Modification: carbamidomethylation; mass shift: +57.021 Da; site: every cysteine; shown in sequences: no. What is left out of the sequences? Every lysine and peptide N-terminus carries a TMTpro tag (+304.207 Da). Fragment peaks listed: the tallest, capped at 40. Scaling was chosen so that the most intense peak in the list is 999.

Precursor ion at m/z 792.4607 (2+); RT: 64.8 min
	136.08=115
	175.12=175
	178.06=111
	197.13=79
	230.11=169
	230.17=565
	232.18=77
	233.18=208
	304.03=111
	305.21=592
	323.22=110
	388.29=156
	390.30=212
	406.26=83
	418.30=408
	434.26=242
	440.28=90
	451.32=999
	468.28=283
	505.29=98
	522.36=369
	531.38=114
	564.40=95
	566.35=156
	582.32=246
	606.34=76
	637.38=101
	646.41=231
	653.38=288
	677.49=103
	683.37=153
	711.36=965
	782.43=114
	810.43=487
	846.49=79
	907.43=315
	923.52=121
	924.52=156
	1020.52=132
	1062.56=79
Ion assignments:
451.32,y(1)
564.40,y(2)
677.49,y(3)
434.26,b(1)
505.29,b(2)
606.34,b(3)
907.43,b(6)
1020.52,b(7)
406.26,a(1)
305.21,whole tag
Sequences that fit:
#1 EATADDLIK	0.99
Chemical formula: C57[13C]14H120N12[15N]4O23 | Calculated monoisotopic mass: 1582.9063 Da | Error: +0.3 ppm | Intensity explained: 30% | Cleavages seen: 6 of 8 | Protein match: DNA damage-binding protein 1 (Ddb1, Q9ESW0) | Protein's organism: Rattus norvegicus

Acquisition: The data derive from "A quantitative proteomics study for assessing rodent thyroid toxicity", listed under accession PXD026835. Origin (species): Rattus norvegicus. Sample conditions: strain: Wistar (RjHan:WI), male; material: liver; fraction: 2. Protein digestion was performed with trypsin. The spectra come from Q Exactive HF, and fragmentation was by HCD.